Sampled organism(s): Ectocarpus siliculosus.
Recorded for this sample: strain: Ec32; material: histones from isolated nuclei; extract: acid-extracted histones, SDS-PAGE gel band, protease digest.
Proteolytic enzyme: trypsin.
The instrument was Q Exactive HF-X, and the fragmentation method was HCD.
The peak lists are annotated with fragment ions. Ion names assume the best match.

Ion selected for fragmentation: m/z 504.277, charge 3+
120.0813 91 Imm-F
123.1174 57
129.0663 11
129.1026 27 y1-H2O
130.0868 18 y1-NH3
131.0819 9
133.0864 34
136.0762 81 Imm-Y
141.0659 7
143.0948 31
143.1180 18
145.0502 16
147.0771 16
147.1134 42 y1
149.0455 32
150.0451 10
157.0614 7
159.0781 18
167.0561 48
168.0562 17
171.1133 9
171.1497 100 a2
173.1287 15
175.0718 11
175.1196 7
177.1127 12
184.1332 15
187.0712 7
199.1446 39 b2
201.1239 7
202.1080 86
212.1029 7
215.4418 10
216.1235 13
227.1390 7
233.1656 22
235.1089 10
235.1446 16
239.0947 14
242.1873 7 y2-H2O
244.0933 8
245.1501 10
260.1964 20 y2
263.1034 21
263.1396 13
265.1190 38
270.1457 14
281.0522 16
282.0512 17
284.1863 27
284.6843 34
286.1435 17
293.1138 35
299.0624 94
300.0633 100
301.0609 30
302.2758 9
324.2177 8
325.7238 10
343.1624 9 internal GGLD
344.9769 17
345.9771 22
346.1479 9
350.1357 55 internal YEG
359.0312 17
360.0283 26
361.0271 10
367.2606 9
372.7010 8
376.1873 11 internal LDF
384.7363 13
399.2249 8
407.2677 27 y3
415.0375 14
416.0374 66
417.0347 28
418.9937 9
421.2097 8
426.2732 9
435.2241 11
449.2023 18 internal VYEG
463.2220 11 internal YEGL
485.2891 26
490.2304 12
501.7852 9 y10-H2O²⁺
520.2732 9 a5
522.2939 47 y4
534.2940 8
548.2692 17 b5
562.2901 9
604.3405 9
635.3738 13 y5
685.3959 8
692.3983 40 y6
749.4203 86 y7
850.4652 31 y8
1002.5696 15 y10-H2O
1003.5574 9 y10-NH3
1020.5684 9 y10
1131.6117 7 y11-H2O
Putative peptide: VVYEGLTGGLDFLK
Conf.: 99%
PTMs: none
Formula: C71H111N15O21
Monoisotopic mass: 1509.8079 Da
Explained intensity: 37%
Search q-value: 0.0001
From protein: Ribulose bisphosphate carboxylase large chain (rbcL, P24313)
Position in protein: 192-205
Precursor neutral mass: 1509.809 Da
Order not shown by the fragments: Y3-E4